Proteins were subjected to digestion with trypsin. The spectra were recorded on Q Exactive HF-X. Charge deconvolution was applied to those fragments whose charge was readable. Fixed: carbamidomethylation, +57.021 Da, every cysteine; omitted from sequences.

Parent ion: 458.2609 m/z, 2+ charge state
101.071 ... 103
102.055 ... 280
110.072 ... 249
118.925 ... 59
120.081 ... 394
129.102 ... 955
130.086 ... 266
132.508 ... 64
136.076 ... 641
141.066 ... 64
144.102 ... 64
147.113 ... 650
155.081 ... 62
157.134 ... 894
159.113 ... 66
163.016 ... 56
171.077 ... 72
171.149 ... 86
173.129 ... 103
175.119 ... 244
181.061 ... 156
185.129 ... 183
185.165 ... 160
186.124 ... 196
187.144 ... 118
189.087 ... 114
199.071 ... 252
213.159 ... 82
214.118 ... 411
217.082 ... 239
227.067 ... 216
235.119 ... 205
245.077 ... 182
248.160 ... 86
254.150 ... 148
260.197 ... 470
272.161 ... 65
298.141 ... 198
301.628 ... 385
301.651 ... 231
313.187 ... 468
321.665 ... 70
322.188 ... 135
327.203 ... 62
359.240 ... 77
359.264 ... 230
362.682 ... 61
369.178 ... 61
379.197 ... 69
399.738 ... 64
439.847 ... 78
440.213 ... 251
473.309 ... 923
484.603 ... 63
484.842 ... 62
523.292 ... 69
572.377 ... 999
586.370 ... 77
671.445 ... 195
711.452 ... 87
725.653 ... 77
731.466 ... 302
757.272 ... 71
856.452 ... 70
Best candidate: EDVVNVLK
Confidence in the match: 99%
Modified residues: none; Chemical formula: C40H70N10O14; Monoisotopic mass: 914.5073 Da; Explained intensity: 44%; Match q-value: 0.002; Neutral mass: 914.507 Da; Order not fixed by the main ion series: E1-D2
Annotated peaks:
| m/z | ion |
|---|---|
| 147.113 | y1 |
| 260.197 | y2 |
| 359.264 | y3 |
| 473.309 | y4 |
| 572.377 | y5 |
| 671.445 | y6 |
| 245.077 | b2 |
| 129.102 | y1-H2O |
| 130.086 | y1-NH3 |
| 227.067 | b2-H2O |
| 102.055 | a1 |
| 217.082 | a2 |
| 313.187 | internal VVN |
| 327.203 | internal NVL |